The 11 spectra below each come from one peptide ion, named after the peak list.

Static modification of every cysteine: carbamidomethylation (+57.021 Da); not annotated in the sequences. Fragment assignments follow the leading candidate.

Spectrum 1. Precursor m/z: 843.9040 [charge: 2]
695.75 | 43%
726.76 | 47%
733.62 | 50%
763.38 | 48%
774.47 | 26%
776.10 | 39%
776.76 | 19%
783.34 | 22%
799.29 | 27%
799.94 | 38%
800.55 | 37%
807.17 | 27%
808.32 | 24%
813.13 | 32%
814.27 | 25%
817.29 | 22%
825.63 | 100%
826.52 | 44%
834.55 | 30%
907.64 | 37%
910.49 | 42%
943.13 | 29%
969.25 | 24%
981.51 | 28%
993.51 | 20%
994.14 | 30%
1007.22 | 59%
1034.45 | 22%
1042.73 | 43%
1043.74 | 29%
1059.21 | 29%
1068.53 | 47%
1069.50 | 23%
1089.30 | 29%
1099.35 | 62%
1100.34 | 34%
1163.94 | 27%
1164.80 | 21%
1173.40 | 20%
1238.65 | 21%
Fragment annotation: [(763.38, "y6+"), (910.49, "y7+"), (981.51, "y8+"), (1068.53, "y9+"), (1238.65, "y11+"), (993.51, "b10-H2O+"), (1069.50, "y9+ 13C")]
Sequence: TYLAGLSAFSEEWGR
Confidence in the match: 90%

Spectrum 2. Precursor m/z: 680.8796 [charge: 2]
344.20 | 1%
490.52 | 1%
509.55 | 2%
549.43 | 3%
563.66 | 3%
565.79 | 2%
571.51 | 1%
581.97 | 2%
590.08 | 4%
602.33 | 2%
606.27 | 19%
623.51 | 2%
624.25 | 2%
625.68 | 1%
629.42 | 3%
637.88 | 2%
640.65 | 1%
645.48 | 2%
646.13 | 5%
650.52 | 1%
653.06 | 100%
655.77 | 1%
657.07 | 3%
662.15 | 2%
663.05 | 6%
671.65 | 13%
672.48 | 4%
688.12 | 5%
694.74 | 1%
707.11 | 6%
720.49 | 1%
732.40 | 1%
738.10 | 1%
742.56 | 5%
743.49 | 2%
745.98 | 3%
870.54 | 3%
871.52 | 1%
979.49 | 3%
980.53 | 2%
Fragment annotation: [(629.42, "y6+"), (742.56, "y7+"), (870.54, "y8+"), (623.51, "y11++"), (602.33, "b5-NH3+"), (671.65, "parent-H2O++"), (743.49, "y7+ 13C"), (871.52, "y8+ 13C")]
Sequence: DDLFKINAGIVR
Confidence in the match: 90%

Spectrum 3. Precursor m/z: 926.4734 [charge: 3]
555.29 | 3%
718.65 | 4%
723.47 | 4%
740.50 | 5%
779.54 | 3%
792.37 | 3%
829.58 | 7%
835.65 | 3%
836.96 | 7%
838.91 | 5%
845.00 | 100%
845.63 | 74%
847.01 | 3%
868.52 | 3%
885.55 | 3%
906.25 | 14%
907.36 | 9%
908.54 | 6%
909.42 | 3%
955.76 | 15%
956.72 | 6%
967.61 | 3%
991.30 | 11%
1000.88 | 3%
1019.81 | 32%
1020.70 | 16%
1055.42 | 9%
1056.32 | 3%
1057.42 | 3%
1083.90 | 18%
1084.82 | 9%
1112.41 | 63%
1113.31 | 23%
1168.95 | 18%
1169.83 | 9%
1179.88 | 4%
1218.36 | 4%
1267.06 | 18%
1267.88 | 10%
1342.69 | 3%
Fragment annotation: [(718.65, "y15++"), (906.25, "y18++"), (955.76, "y19++"), (991.30, "y20++"), (1019.81, "y21++"), (1055.42, "y22++"), (1083.90, "y23++"), (1112.41, "y24++"), (1168.95, "y25++"), (1218.36, "y26++"), (845.00, "y27+++"), (555.29, "b5+"), (740.50, "b8+"), (868.52, "b10+"), (967.61, "b11+"), (1342.69, "b14+"), (1267.06, "y27++ or b27++")]
Sequence: NMPVLGGAGAVPFMVLGADVTHPTGAAAR
Confidence in the match: 90%

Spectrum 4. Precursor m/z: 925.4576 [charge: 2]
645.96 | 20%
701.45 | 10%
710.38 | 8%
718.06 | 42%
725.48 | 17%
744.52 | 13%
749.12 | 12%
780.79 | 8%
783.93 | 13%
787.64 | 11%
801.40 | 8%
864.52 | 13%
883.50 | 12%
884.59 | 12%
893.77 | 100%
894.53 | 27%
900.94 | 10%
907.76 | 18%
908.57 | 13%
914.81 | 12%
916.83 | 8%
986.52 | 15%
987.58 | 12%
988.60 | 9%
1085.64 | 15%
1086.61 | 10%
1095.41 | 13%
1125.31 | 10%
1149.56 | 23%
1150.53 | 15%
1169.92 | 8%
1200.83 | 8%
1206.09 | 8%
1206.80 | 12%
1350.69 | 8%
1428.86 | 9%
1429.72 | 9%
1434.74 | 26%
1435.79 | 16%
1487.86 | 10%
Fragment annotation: [(710.38, "y5+"), (986.52, "y7+"), (1149.56, "y8+"), (701.45, "b7+"), (864.52, "b8+"), (916.83, "parent-H2O++"), (1150.53, "y8+ 13C")]
Sequence: KISATSIYFEQM[+15.9949]PYR
Confidence in the match: 90%

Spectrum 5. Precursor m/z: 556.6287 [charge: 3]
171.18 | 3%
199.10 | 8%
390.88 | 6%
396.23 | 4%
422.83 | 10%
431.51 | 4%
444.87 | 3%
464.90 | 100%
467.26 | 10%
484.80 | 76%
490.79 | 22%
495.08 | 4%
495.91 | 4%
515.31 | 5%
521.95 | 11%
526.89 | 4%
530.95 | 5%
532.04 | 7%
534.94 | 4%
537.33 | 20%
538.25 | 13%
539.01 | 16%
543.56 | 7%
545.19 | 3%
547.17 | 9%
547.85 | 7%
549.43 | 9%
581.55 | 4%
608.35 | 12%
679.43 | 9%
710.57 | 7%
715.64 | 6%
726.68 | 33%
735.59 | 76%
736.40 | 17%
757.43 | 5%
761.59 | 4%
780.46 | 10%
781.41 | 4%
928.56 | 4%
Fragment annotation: [(537.33, "y5+"), (608.35, "y6+"), (679.43, "y7+"), (780.46, "y8+"), (390.88, "y8++"), (735.59, "y14++"), (199.10, "b2+"), (757.43, "b7+"), (444.87, "b8++"), (530.95, "b10++"), (761.59, "b15++"), (521.95, "b10-H2O++"), (171.18, "a2+"), (781.41, "y8+ 13C")]
Sequence: VVPLYNAMTAAGVYAK
Confidence in the match: 90%

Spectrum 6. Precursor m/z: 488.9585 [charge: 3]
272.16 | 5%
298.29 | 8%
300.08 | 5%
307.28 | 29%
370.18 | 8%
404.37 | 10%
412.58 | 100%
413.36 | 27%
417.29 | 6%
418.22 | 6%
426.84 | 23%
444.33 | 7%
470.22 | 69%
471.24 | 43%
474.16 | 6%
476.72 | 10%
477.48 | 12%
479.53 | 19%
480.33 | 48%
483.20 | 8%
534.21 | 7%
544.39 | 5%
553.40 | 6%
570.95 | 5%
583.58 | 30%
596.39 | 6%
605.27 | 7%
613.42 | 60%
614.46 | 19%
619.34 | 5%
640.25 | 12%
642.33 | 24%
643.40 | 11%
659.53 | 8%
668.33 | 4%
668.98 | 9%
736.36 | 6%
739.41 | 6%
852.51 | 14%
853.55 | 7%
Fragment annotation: [(613.42, "y5+"), (307.28, "y5++"), (412.58, "y7++"), (470.22, "y8++"), (583.58, "y10++"), (640.25, "y11++"), (300.08, "b2+"), (642.33, "b5+"), (739.41, "b6+"), (852.51, "b7+"), (426.84, "b7++"), (272.16, "a2+"), (370.18, "b6++ or y3-H2O+"), (483.20, "parent-H2O+++"), (614.46, "y5+ 13C"), (643.40, "b5+ 13C"), (853.55, "b7+ 13C")]
Sequence: WLARDPIPQLKK
Confidence in the match: 99%

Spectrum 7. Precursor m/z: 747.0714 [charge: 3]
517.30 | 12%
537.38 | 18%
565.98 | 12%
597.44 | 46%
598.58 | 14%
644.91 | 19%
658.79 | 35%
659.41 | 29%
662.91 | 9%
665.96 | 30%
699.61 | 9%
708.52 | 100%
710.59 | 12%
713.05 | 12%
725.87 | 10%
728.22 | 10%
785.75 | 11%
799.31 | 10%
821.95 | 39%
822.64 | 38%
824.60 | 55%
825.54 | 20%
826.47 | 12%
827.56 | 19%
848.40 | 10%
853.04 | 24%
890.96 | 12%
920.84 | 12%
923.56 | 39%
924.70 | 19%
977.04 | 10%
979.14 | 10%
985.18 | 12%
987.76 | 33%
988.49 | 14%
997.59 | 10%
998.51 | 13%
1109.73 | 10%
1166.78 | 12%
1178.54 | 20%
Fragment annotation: [(597.44, "y5+"), (710.59, "y6+"), (824.60, "y7+"), (923.56, "y8+"), (1109.73, "y9+"), (1166.78, "y10+"), (987.76, "y19++"), (537.38, "b11++"), (565.98, "b12++"), (658.79, "b13++"), (708.52, "b14++"), (821.95, "b16++"), (699.61, "b14-H2O++"), (598.58, "y5+ 13C"), (825.54, "y7+ 13C"), (924.70, "y8+ 13C")]
Sequence: HKPPPGAMDAAGWVNLPVLLR
Confidence in the match: 90%

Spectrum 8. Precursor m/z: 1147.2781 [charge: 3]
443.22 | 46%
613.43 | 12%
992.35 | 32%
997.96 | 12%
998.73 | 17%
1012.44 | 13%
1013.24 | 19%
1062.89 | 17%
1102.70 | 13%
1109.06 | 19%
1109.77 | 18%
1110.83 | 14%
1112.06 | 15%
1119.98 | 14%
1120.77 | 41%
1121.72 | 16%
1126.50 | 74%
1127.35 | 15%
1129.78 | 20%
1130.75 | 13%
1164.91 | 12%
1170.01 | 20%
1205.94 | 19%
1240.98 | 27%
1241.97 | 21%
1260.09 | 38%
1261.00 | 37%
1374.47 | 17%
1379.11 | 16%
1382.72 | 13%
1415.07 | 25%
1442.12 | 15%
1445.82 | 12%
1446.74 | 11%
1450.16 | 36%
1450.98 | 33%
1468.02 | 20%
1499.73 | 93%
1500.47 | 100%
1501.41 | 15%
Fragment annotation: [(443.22, "y4+"), (613.43, "y6+"), (1102.70, "y11+"), (1445.82, "y14+"), (992.35, "y19++"), (1240.98, "y24++"), (1109.06, "y32+++"), (997.96, "b19++"), (1062.89, "b20++"), (1119.98, "b21++"), (1170.01, "b22++"), (1379.11, "b26++"), (1450.16, "b28++"), (1499.73, "b29++"), (1446.74, "y14+ 13C")]
Sequence: DRPVLLPAPGVQLTSLTHVEDVASM[+15.9949]LAAVPGNR
Confidence in the match: 90%

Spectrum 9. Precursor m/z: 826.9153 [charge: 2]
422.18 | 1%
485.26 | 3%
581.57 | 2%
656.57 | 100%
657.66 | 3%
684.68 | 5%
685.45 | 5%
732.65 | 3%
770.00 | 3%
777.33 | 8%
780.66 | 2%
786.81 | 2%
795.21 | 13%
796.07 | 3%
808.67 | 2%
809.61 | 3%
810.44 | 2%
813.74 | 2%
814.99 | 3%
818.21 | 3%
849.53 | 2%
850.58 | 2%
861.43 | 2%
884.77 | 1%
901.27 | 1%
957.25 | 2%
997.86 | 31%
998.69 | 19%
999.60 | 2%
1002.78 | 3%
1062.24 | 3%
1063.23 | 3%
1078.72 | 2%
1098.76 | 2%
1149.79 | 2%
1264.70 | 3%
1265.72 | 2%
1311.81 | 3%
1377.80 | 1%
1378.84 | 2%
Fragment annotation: [(1264.70, "y13+"), (485.26, "y5-H2O+"), (1265.72, "y13+ 13C")]
Sequence: M[+15.9949]KLDATQSAGMITAAK
Confidence in the match: 90%

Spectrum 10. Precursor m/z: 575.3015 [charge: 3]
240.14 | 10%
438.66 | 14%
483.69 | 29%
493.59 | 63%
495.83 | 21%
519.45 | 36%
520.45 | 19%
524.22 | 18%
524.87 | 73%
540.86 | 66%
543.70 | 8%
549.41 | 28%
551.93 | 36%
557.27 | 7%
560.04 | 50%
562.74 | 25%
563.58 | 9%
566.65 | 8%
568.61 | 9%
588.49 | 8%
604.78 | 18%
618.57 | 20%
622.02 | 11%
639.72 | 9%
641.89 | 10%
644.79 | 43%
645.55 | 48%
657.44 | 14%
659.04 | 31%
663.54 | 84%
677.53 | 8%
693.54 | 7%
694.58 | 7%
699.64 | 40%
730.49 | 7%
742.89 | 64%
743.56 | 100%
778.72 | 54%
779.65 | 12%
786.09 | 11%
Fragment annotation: [(644.79, "y11++"), (742.89, "y13++"), (495.83, "y13+++"), (778.72, "y14++"), (519.45, "y14+++"), (551.93, "y15+++"), (240.14, "b3+")]
Sequence: APAPVPAQPAQQQQHR
Confidence in the match: 90%

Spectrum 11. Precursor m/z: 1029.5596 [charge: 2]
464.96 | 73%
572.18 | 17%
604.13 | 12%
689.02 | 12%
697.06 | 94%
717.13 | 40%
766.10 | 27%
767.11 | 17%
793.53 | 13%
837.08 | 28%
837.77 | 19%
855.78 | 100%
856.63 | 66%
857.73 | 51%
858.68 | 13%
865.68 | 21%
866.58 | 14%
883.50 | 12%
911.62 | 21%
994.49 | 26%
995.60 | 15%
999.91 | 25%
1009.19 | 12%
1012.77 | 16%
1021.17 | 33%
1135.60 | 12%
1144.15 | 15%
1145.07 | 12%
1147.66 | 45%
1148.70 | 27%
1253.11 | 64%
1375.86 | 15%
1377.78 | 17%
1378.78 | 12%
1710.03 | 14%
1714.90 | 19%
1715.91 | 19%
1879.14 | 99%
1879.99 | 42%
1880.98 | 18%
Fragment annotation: [(865.68, "y8+"), (1147.66, "y11+"), (717.13, "y13++"), (911.62, "b8+"), (1377.78, "b13+"), (793.53, "b15++"), (883.50, "a8+"), (866.58, "y8+ 13C"), (1148.70, "y11+ 13C"), (1378.78, "b13+ 13C")]
Sequence: VGLNLEREPQGALHALQGR
Confidence in the match: 90%

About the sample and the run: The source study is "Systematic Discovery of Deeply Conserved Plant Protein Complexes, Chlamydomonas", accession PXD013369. Sample organism: Chlamydomonas reinhardtii. Native lysis (liquid N2 grinding, freeze-thaw, NP40 buffer, sonication) or CelLytic PN nuclear extraction; SEC (BioSep-SEC-s4000) or mixed-bed ion exchange (PolyWAX-PolyWAX-PolyCAT); trypsin digestion (SP3 or in solution); C18 desalting; 75 min topspeed CID LC-MS/MS on Orbitrap Fusion or Fusion Lumos. Conditions of this sample: run type: fraction series; strain: UTEX 2337 (cell wall-less); material: whole cells; extract: nuclear extract (CelLytic PN kit); method: size exclusion fractionation (BioSep-SEC-s4000), Orbitrap Fusion; fraction: 34. Digestion of the proteins employed trypsin. MS2 resolution: low (0.5 m/z tolerance).